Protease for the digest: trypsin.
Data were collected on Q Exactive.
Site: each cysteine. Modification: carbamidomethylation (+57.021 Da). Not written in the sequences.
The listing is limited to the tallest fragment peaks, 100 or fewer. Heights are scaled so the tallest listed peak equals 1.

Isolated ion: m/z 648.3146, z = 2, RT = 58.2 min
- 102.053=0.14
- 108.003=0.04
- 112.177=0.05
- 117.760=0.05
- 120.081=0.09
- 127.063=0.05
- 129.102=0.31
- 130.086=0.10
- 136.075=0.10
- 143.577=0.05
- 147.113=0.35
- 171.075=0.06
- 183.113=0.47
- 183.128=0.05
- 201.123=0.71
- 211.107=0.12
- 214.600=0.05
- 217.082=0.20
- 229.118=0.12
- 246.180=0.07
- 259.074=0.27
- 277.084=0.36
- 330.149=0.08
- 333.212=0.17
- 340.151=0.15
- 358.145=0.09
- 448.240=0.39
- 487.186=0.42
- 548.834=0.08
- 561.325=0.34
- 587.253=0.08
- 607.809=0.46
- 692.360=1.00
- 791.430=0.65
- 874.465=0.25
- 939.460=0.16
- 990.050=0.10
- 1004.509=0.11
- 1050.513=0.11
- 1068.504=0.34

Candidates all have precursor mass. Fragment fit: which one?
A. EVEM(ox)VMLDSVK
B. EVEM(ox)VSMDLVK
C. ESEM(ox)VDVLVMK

A. b and y ions matched: 8 for A, 5 for B and 2 for C.

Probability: 99%
Assignments:
692.360	y6
201.123	a2
791.430	y7
487.186	b4-H2O
448.240	y4
277.084	EM(ox) internal
147.113	y1
561.325	y5
129.102	y1-H2O
259.074	EM(ox)-H2O internal
874.465	y8-CH4SO
333.212	y3
340.151	b3-H2O
102.053	a1
211.107	b2-H2O
229.118	b2
130.086	y1-NH3
246.180	y2